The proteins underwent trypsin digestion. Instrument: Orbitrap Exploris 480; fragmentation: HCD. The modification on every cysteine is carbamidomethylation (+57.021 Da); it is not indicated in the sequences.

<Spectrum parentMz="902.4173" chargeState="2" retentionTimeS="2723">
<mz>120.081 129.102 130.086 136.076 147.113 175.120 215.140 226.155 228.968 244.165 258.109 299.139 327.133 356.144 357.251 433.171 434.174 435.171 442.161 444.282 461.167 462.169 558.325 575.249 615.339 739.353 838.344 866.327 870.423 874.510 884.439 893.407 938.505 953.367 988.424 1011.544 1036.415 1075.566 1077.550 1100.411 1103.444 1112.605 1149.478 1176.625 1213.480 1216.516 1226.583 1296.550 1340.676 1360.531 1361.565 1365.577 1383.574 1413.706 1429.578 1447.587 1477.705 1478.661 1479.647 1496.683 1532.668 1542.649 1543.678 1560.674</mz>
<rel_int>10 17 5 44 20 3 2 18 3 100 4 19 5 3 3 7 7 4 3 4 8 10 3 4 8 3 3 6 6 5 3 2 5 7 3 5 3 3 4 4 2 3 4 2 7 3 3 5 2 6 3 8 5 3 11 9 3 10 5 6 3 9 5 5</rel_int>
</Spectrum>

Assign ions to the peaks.
y1 +K 147.11, y2 +P 244.17, y3 +I 357.25, y4 +S 444.28, y8 938.51, y9 +H 1075.57, y10 +T 1176.63, y13 +DGE 1477.71, y13^2 739.35, b2 +YY 327.13, b3 +D 442.16, b7 866.33, b8 +S 953.37, b9 +M[Oxidation] 1100.41, b10 +L 1213.48, b12 +FS 1447.59, b13 +I 1560.67, y1-H2O 129.10, y1-NH3 130.09, y2-H2O 226.16, y8-CH4SO 874.51, y10-CH4SO 1112.61, y13-CH4SO 1413.71, b11-CH4SO 1296.55, b12-H2O 1429.58, b13-H2O 1542.65, a2 299.14, a7 838.34, a13 1532.67, precursor-CH4SO^2 870.42, precursor-H2O^2 893.41, Imm-F 120.08, Imm-Y 136.08

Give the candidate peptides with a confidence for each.
YYDGETHSM[Oxidation]LFSIPK, probability 99%

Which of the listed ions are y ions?
y1, y2, y3, y4, y8, y9, y10 and y13.

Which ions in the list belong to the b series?
b2, b3, b7, b8, b9, b10, b12 and b13.

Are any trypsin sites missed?
The peptide contains none.